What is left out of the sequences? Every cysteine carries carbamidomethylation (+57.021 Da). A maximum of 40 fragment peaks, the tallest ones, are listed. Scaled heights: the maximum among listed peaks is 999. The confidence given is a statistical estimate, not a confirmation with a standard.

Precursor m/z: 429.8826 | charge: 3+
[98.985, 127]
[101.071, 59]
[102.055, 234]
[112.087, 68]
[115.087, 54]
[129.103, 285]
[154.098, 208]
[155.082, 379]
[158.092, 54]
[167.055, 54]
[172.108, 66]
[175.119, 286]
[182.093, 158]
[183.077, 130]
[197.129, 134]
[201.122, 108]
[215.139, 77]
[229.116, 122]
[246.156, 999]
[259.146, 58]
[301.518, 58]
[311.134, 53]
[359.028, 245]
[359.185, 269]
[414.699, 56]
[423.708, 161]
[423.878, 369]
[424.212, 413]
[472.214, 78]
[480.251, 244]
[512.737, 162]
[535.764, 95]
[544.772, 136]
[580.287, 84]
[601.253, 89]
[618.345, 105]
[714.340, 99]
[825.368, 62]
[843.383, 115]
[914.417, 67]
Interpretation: QAELEAERDAR - confident, 99%
Chemical formula: C51H86N18O21; Calculated monoisotopic mass: 1286.6215 Da; Precursor mass error: +3.5 ppm; Share of listed intensity explained: 64%; Bond coverage: 8 of 10; Taxon: Streptomyces peucetius; Observed mass: 1286.626 Da
Fragment ions:
- y2+, 246.156
- parent-H2O+++ iso1, 424.212
- parent-H2O+++, 423.878
- y1+, 175.119
- y6++, 359.185
- y8++, 480.251
- E immonium, 102.055
- b9-H2O++, 512.737
- y7++, 423.708
- b2-H2O+, 182.093
- y9++, 544.772
- b2-NH3+, 183.077
- y9-H2O++, 535.764
- y10++, 580.287
- internal-AERD, 472.214
- R-NH3 immonium, 112.087
- a2+, 172.108
- a1+, 101.071
- y4++, 259.146
- y7-H2O++, 414.699
- y1-NH3+, 158.092
- b3-H2O+, 311.134

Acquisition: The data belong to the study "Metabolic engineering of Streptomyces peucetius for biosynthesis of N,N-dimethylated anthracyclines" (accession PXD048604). Sample origin: Streptomyces peucetius subsp. caesius. Digest: trypsin. The mass spectrometer used was Q Exactive HF, with HCD as the fragmentation method.